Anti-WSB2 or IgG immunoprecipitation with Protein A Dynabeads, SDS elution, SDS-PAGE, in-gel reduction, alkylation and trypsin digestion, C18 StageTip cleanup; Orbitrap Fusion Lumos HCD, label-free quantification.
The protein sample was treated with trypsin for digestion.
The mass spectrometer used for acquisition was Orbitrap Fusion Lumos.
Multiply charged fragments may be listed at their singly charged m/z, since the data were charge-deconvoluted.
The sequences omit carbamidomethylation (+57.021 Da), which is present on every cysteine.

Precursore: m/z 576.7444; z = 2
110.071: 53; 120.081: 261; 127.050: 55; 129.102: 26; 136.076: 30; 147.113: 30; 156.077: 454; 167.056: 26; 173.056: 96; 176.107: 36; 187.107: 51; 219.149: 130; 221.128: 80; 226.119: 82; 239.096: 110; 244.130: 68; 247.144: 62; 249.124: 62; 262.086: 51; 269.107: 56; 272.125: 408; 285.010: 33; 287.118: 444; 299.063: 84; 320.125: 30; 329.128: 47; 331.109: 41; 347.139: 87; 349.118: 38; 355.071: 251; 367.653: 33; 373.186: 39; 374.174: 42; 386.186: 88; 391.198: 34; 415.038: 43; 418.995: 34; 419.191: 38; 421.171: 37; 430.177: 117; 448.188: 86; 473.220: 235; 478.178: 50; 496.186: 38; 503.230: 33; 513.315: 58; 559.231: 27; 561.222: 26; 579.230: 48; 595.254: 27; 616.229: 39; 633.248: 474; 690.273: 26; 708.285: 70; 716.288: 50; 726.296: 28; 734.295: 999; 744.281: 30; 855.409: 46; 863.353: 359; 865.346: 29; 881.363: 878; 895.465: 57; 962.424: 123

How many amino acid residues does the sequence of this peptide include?
10 residues in total.

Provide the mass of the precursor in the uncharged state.
1151.474 Da, which is the difference m/z − 1.00728 multiplied by 2.

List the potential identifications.
GDVFTCSVMH
Confidence: 99%

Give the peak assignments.
734.295 y6, 881.363 y7, 633.248 y5, 156.077 y1, 287.118 y2, 272.125 b3, 863.353 y7-H2O, 120.081 imm(F), 473.220 y4, 219.149 int. VF-CO, 962.424 y8-H2O, 173.056 b2, 386.186 y3, 347.139 int. CSV, 448.188 int. TCSV, 221.128 int. FT-CO, 244.130 a3, 249.124 int. FT, 247.144 int. VF, 269.107 y2-H2O, 110.071 imm(H), 262.086 int. TC, 187.107 int. SV, 478.178 int. CSVM, 716.288 y6-H2O, 329.128 int. CSV-H2O, 331.109 int. TCS-H2O, 496.186 int. FTCS, 419.191 b4, 349.118 int. TCS, 391.198 a4, 367.653 y6++

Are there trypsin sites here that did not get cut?
None present.

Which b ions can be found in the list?
b2, b3 and b4.